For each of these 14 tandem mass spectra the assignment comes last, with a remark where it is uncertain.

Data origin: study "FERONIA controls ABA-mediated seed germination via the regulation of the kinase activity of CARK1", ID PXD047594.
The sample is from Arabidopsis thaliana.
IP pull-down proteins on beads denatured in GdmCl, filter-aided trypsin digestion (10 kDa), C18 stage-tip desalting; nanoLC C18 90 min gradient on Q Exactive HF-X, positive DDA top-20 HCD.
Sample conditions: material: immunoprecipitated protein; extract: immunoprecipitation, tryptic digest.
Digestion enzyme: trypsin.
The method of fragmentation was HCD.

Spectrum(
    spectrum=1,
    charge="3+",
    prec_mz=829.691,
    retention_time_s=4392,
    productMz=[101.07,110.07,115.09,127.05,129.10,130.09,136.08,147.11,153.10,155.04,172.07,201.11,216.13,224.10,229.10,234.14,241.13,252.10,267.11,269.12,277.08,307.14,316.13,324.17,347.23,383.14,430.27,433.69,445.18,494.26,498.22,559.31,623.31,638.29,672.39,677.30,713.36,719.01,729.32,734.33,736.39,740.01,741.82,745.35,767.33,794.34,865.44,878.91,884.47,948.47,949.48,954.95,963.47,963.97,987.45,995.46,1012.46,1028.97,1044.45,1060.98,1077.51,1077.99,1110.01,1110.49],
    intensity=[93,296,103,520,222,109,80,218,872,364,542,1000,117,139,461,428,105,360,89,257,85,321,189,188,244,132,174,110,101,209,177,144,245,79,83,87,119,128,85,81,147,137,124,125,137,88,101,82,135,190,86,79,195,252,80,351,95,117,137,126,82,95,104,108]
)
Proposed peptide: GNPMSEQGVHEFQT[Phospho]EIEM[Oxidation]LSK
Match probability: 95%
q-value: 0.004
Order not shown by the fragments: G1-N2, S5-V9, H10-T14
Fragment assignments: imm. Q 101.07, imm. H 110.07, y_1-18 129.10, y_1-17 130.09, y_1 147.11, b_2-17 155.04, b_2 172.07, y_2-18 216.13, y_2 234.14, a_3 241.13, b_3-17 252.10, b_3 269.12, PMS internal 316.13, y_3 347.23, b_4-17 383.14, y_4-64 430.27, PMSE internal 445.18, y_4 494.26, y_5-64 559.31, y_5 623.31, y_6 736.39, y_12-98^2 745.35, y_12^2 794.34, y_7 865.44, y_8-98 948.47, y_17-98^2 995.46, y_17-64^2 1012.46, y_17^2 1044.45, y_18-98^2 1060.98

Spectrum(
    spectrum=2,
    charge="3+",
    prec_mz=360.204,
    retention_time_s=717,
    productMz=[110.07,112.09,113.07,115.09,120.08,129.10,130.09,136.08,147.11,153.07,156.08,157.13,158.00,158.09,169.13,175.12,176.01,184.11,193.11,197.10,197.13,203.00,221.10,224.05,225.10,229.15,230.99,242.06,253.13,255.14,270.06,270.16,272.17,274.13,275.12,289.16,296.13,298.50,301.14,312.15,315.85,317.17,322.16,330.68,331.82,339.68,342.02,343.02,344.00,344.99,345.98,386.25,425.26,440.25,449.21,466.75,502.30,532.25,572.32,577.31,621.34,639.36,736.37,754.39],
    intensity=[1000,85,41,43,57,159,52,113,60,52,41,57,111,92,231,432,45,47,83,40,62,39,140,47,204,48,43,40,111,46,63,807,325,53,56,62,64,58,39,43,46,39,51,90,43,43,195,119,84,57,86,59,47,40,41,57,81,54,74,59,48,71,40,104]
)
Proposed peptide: unknown

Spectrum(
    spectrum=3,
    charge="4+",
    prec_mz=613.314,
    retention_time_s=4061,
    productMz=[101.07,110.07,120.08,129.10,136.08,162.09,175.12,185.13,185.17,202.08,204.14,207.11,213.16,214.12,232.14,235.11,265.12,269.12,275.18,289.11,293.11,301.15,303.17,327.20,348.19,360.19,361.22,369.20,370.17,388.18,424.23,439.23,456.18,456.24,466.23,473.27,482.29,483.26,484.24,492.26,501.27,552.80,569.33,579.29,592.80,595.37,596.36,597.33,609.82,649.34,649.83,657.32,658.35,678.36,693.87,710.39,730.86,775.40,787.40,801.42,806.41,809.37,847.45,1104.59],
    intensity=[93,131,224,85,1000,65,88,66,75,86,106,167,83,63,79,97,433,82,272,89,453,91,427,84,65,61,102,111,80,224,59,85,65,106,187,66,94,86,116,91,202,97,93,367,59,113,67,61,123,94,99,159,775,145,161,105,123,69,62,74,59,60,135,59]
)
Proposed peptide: K[Carbamidomethyl]LDSSKQPDQEFLAQVSMVSR
Match probability: 35%
Not ruled out: KLD[Carbamidomethyl]SSKQPDQEFLAQVSMVSR (confidence 25%); [Carbamidomethyl]-KLDSSKQPDQEFLAQVSMVSR (confidence 10%)
Fragment assignments (top candidate): imm. Q 101.07, imm. F 120.08, y_1 175.12, y_3 361.22, y_8^2 439.23, a_4 473.27, b_4-18 483.26, b_4-17 484.24, y_4 492.26, b_4 501.27, y_5 579.29, b_10^2 592.80, b_11^2 657.32, y_6 678.36, b_12^2 730.86, b_13^2 787.40

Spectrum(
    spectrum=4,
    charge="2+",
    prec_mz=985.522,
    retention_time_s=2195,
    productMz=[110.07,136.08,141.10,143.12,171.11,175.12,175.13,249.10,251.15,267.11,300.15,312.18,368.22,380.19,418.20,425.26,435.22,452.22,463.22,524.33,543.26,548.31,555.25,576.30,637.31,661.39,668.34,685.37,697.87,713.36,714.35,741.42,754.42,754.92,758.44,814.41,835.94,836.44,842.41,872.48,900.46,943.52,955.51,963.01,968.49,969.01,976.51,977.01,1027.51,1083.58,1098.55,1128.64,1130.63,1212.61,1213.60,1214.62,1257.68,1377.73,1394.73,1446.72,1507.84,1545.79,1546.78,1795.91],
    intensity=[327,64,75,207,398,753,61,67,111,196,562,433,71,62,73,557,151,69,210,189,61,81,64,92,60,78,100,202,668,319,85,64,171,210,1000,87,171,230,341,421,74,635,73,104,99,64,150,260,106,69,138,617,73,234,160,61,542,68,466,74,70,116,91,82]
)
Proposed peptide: GLEYLHEK[Carbamidomethyl]ANPHVIHR
Match probability: 90%
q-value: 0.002
Order not shown by the fragments: G1-L2
Fragment assignments: imm. H 110.07, imm. Y 136.08, a_2 143.12, b_2 171.11, y_1 175.12, HE-18 internal 249.10, LH internal 251.15, HE internal 267.11, b_3 300.15, y_2 312.18, LHE internal 380.19, y_3 425.26, a_4 435.22, HEK[Carbamidomethyl] internal 452.22, b_4 463.22, y_4 524.33, EYLH internal 543.26, b_5 576.30, y_5 661.39, a_6 685.37, y_11^2 697.87, b_6 713.36, y_6-17 741.42, y_12^2 754.42, y_12^2 13C 754.92, y_6 758.44, a_7 814.41, y_13^2 835.94, y_13^2 13C 836.44, b_7 842.41, y_7 872.48, y_14^2 900.46, y_8 943.52, precursor-18^2 976.51, precursor-17^2 977.01, b_8 1027.51, b_9 1098.55, y_9 1128.64, b_10 1212.61, y_10 1257.68, y_11-17 1377.73, y_11 1394.73, b_12 1446.72, y_12 1507.84, b_13 1545.79, b_15 1795.91

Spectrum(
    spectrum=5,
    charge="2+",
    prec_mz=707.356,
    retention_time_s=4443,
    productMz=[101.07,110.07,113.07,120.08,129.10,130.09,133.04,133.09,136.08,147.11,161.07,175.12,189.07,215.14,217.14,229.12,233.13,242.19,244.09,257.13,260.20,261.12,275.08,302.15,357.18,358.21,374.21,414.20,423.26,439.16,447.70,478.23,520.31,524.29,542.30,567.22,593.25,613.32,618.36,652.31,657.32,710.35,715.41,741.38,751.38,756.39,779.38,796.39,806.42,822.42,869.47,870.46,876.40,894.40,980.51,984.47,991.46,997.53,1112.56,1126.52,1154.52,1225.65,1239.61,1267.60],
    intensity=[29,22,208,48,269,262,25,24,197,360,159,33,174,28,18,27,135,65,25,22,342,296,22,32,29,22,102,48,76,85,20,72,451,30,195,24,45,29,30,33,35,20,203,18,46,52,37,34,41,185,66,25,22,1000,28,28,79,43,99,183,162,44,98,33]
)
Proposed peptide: GMLDQIVDPYLK with a sodium ion in place of a proton (+21.982 Da) (unlocalised)
Match probability: 90%
Fragment assignments: imm. Q 101.07, y_1-18 129.10, y_1-17 130.09, imm. Y 136.08, y_1 147.11, a_2 161.07, b_2 189.07, LD internal 229.12, PY-28 internal 233.13, y_2-18 242.19, DQ internal 244.09, y_2 260.20, PY internal 261.12, b_3 302.15, LDQ internal 357.18, PYL internal 374.21, y_3 423.26, QIVD[Cation:Na] internal 478.23, y_4 520.31, y_10^2 613.32, y_5 657.32, y_6 756.39, y_7 869.47, b_8-18 876.40, b_8 894.40, y_8-17 980.51, b_9 991.46, y_8 997.53, y_9 1112.56, a_10 1126.52, b_10 1154.52, y_10 1225.65, a_11 1239.61, b_11 1267.60

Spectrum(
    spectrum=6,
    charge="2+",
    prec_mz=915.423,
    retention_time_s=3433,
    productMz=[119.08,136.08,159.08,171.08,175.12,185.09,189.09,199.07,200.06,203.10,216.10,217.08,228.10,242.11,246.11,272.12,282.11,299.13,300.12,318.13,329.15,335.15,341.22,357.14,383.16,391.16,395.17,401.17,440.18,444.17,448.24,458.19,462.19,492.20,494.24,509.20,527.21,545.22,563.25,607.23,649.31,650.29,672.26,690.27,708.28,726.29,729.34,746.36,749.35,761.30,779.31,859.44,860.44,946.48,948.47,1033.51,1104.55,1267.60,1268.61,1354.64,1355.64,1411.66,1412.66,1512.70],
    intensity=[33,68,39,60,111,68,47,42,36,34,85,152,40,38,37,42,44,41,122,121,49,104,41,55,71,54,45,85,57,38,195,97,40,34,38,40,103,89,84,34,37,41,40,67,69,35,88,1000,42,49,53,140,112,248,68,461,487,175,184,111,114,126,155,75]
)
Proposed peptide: TN[Deamidated]TTGSYASSLPSNLC[Carbamidomethyl]R
Match probability: 95%
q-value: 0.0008
Order not shown by the fragments: T1-N2, S13-N14
Fragment assignments: imm. Y 136.08, TG internal 159.08, y_1 175.12, PS internal 185.09, a_2 189.09, b_2-18 199.07, b_2-17 200.06, TT internal 203.10, b_2 217.08, TGS-18 internal 228.10, TGS internal 246.11, PSN internal 299.13, b_3-18 300.12, b_3 318.13, y_2 335.15, b_4-18 401.17, y_3 448.24, b_5-18 458.19, b_6-18 545.22, y_5 649.31, b_7-18 708.28, b_7 726.29, y_6-17 729.34, y_6 746.36, b_8-18 779.31, y_7 859.44, y_8 946.48, y_9 1033.51, y_10 1104.55, y_11 1267.60, y_11 13C 1268.61, y_12 1354.64, y_12 13C 1355.64, y_13 1411.66, y_13 13C 1412.66, y_14 1512.70

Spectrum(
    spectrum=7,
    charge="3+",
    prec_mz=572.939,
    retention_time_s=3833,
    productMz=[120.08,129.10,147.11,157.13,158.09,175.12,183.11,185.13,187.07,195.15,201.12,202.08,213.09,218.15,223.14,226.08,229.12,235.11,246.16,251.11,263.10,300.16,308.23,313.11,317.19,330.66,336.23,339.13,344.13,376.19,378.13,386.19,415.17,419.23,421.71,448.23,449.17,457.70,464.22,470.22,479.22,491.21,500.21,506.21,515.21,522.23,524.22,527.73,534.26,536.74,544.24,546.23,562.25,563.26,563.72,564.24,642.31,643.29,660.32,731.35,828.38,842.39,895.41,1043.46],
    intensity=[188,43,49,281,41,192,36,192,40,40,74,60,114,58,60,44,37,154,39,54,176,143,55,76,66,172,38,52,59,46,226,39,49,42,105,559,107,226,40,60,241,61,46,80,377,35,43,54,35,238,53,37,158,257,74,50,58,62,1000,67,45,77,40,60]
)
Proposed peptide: IADFNLSNQ[Ammonia-loss]APDMAAR
Match probability: 30%
Not ruled out: IADFNLSN[Ammonia-loss]QAPDMAAR (confidence 30%); IADFN[Ammonia-loss]LSNQAPDMAAR (confidence 15%)
Fragment assignments (top candidate): imm. F 120.08, a_2 157.13, y_1-17 158.09, y_1 175.12, LS-18 internal 183.11, b_2 185.13, AD internal 187.07, LS internal 201.12, SN internal 202.08, PD internal 213.09, NQ[Ammonia-loss] internal 226.08, DF-28 internal 235.11, y_2 246.16, DF internal 263.10, b_3 300.16, SNQ[Ammonia-loss] internal 313.11, y_6^2 330.66, PDM internal 344.13, APDM internal 415.17, y_4 448.23, y_10^2 522.23, b_5-17 544.24, y_5-17 546.23, y_5 563.26, y_6-18 642.31, y_6-17 643.29, y_6 660.32, y_7 731.35, y_8 842.39, y_10 1043.46

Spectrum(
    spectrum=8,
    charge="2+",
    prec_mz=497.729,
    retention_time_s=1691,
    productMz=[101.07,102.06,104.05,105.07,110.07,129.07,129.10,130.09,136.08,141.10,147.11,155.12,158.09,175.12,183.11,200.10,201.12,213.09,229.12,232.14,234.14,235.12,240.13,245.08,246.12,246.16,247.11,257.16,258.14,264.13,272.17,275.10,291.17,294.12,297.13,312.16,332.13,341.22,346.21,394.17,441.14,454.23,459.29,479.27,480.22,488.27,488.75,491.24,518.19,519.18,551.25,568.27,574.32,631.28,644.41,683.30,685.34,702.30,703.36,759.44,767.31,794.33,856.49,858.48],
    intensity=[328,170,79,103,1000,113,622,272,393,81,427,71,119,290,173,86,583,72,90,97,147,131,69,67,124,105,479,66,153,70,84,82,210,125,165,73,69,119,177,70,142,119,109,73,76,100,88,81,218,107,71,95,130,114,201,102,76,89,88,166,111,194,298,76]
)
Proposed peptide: DIT[Dehydrated]DNYGSK
Match probability: 75%
Not ruled out: D[Dehydrated]ITDNYGSK (confidence 5%)
Fragment assignments (top candidate): y_1-18 129.10, y_1-17 130.09, imm. Y 136.08, y_1 147.11, a_2 201.12, b_2 229.12, y_2 234.14, y_3 291.17, b_3 312.16, y_4 454.23, y_5-17 551.25, y_5 568.27, y_6 683.30

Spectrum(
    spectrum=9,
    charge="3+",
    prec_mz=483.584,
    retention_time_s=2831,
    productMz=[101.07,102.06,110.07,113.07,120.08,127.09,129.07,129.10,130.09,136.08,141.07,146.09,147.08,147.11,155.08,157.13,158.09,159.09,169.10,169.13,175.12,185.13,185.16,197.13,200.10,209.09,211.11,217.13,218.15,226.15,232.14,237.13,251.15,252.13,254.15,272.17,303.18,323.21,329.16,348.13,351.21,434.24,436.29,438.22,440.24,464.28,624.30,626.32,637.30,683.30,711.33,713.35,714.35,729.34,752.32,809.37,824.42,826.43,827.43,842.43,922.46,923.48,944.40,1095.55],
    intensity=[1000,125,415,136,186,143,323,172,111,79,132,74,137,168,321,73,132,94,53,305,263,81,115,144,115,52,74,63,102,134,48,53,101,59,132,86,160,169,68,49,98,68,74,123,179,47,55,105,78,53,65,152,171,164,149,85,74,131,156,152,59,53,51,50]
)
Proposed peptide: GAQP[Oxidation]GPVLSWHQR
Match probability: 60%
Not ruled out: GAQPGP[Oxidation]VLSWHQR (confidence 10%)
Fragment assignments (top candidate): a_2 101.07, imm. H 110.07, b_2 129.07, y_1-17 158.09, imm. W 159.09, y_1 175.12, GPV internal 254.15, y_2 303.18, y_3 440.24, y_4 626.32, y_5 713.35, y_6 826.43

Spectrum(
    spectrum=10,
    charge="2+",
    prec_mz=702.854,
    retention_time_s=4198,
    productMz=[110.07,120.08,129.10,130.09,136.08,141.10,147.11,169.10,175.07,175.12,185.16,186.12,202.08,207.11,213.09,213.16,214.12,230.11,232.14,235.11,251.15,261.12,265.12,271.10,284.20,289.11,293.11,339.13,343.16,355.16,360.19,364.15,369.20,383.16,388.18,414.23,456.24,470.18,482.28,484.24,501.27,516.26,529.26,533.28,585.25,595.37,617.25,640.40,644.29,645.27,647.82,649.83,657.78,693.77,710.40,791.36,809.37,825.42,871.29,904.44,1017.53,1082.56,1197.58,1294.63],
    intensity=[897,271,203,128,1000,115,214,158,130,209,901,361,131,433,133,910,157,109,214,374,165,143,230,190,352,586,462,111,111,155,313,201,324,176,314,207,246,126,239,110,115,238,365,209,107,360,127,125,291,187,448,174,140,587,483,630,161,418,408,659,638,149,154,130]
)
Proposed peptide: SSNVLLFDDD[Dehydrated]VAK
Match probability: 80%
Not ruled out: SSNVLLFDD[Dehydrated]DVAK (confidence 5%)
Fragment assignments (top candidate): imm. F 120.08, y_1-18 129.10, y_1-17 130.09, y_1 147.11, b_2 175.07, a_3 261.12, b_3-18 271.10, b_3 289.11, a_4 360.19, DD[Dehydrated]VA internal 383.16, b_4 388.18, y_4 414.23, b_5-17 484.24, b_5 501.27, y_5 529.26, y_6 644.29, y_7 791.36, y_8 904.44, y_9 1017.53

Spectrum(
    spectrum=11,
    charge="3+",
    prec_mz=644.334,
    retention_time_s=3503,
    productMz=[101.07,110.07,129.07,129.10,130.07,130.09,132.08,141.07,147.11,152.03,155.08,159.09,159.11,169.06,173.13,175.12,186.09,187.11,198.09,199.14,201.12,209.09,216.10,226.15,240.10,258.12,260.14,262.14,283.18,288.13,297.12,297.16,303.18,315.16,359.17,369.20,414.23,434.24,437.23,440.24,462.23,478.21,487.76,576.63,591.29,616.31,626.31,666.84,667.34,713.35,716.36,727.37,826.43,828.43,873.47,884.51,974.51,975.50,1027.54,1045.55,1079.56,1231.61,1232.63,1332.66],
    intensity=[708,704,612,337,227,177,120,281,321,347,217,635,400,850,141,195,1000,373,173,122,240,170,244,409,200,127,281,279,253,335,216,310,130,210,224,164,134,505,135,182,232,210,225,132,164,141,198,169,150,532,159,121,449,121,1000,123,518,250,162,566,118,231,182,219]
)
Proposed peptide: GQQSVVTWATPK[Carbamidomethyl]LSEDK
Match probability: 75%
Fragment assignments: imm. Q 101.07, y_1-18 129.10, y_1-17 130.09, y_1 147.11, imm. W 159.09, b_2-17 169.06, b_2 186.09, y_2 262.14, b_3-17 297.12, QSV-18 internal 297.16, QSV internal 315.16, TWA internal 359.17, y_7^2 437.23, y_4 478.21, y_8^2 487.76, y_5 591.29, y_10^2 616.31, y_11^2 666.84, b_15-18^2 826.43, y_7 873.47, y_8 974.51, y_9-18 1027.54, y_9 1045.55, y_11 1332.66

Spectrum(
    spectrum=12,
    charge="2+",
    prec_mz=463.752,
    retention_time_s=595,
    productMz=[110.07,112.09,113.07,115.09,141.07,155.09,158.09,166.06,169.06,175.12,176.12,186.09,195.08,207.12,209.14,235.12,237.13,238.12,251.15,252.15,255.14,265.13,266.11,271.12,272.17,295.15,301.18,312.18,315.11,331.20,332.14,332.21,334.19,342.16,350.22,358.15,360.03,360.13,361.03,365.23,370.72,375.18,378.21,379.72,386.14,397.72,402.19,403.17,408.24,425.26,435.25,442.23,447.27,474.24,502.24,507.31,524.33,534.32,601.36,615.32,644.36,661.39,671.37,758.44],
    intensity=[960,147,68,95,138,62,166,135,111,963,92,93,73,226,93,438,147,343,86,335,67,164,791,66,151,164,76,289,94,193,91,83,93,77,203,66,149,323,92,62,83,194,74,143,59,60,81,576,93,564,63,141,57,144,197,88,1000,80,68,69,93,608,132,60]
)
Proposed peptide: AN[Ammonia-loss]PHVIHR
Match probability: 75%
Fragment assignments: imm. H 110.07, imm. R-17 112.09, a_2 141.07, y_1-17 158.09, b_2 169.06, y_1 175.12, N[Ammonia-loss]P internal 195.08, PH-28 internal 207.12, HV-28 internal 209.14, PH internal 235.12, HV internal 237.13, a_3 238.12, IH internal 251.15, b_3 266.11, y_2-17 295.15, y_2 312.18, y_5^2 331.20, N[Ammonia-loss]PH internal 332.14, PHV internal 334.19, HVI internal 350.22, a_4 375.18, y_6^2 379.72, b_4-17 386.14, b_4 403.17, y_3-17 408.24, y_3 425.26, PHVI internal 447.27, a_5 474.24, b_5 502.24, y_4-17 507.31, y_4 524.33, b_6 615.32, y_5-17 644.36, y_5 661.39, y_6 758.44

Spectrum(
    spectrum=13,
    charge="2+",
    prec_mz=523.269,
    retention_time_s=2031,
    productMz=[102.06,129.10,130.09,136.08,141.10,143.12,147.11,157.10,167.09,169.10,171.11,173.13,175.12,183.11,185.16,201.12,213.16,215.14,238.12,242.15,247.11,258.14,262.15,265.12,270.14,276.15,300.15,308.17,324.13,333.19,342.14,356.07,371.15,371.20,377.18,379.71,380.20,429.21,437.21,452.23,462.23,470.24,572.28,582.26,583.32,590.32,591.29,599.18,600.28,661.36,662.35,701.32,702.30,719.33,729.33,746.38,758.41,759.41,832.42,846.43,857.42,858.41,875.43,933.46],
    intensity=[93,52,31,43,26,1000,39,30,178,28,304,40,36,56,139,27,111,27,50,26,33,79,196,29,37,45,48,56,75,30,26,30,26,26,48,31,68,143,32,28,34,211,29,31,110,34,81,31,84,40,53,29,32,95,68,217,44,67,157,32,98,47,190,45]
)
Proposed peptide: GLEYLH[Carbamidomethyl]EK
Match probability: 75%
Fragment assignments: imm. E 102.06, y_1-18 129.10, y_1-17 130.09, imm. Y 136.08, a_2 143.12, y_1 147.11, b_2 171.11, y_2-18 258.14, y_2 276.15, b_3 300.15, LH[Carbamidomethyl] internal 308.17, H[Carbamidomethyl]E internal 324.13, y_6-18^2 429.21, LH[Carbamidomethyl]E internal 437.21, y_3-18 452.23, y_3 470.24, y_4 583.32, EYLH[Carbamidomethyl] internal 600.28, y_5 746.38, y_6-18 857.42, y_6 875.43

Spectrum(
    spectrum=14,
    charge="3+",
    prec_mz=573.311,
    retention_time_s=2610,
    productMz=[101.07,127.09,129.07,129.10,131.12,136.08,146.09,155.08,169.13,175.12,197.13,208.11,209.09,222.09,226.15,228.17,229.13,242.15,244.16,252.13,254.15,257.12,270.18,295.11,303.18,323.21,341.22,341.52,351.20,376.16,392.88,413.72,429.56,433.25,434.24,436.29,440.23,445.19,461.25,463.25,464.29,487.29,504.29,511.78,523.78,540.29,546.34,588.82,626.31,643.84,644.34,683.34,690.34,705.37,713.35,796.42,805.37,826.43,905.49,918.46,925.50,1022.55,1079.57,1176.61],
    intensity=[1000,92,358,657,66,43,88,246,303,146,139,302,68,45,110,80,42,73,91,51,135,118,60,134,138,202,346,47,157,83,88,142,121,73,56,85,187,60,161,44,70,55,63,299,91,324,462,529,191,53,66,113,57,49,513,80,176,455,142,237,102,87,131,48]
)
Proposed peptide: GVKGAQ[Deamidated]PGPVLSWHQR
Match probability: 50%
Not ruled out: GVKGAQPGPVLSWHQR with an M+1 precursor (confidence 40%)
Protein: Receptor-like cytoplasmic kinase 1 (CARK1, Q9LUT0)
Fragment assignments (top candidate): imm. Q 101.07, a_2 129.10, y_1 175.12, PGP internal 252.13, GPV internal 254.15, y_2 303.18, PGPV internal 351.20, y_6^2 413.72, y_3 440.23, y_7^2 463.25, PGPVL internal 464.29, y_8^2 511.78, y_9^2 540.29, y_10^2 588.82, y_4 626.31, y_5 713.35, y_6 826.43, y_7 925.50, y_8 1022.55, y_9 1079.57, y_10 1176.61